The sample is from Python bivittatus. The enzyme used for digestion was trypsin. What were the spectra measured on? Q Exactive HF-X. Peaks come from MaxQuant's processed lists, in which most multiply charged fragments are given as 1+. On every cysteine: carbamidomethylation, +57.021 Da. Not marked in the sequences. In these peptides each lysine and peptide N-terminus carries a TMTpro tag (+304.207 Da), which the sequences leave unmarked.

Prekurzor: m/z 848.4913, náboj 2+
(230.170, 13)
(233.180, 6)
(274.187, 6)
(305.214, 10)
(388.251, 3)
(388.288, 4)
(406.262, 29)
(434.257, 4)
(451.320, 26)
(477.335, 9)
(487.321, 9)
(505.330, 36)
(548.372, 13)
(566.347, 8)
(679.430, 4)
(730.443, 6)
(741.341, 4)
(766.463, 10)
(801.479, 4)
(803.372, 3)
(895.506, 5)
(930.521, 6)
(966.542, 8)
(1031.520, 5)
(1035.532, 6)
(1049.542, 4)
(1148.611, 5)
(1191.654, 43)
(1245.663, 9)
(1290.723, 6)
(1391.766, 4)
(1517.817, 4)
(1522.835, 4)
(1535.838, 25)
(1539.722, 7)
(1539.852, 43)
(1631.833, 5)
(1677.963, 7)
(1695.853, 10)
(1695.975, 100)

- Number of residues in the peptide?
  Residues: 10.

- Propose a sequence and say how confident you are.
  TVPQAESLDK
Match probability: 99%
Alternatives: nothing close

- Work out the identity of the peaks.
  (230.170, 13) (?)
(233.180, 6) (?)
(274.187, 6) (?)
(305.214, 10) (tag ion)
(388.251, 3) (?)
(388.288, 4) (?)
(406.262, 29) (b1)
(434.257, 4) (?)
(451.320, 26) (y1)
(477.335, 9) (a2)
(487.321, 9) (b2-H2O)
(505.330, 36) (b2)
(548.372, 13) (?)
(566.347, 8) (y2)
(679.430, 4) (y3)
(730.443, 6) (b4)
(741.341, 4) (?)
(766.463, 10) (y4)
(801.479, 4) (b5)
(803.372, 3) (?)
(895.506, 5) (y5)
(930.521, 6) (b6)
(966.542, 8) (y6)
(1031.520, 5) (?)
(1035.532, 6) (?)
(1049.542, 4) (?)
(1148.611, 5) (?)
(1191.654, 43) (y8)
(1245.663, 9) (b9)
(1290.723, 6) (y9)
(1391.766, 4) (?)
(1517.817, 4) (?)
(1522.835, 4) (?)
(1535.838, 25) (?)
(1539.722, 7) (?)
(1539.852, 43) (?)
(1631.833, 5) (?)
(1677.963, 7) (?)
(1695.853, 10) (?)
(1695.975, 100) (parent)

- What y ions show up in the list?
  y1, y2, y3, y4, y5, y6, y8 and y9.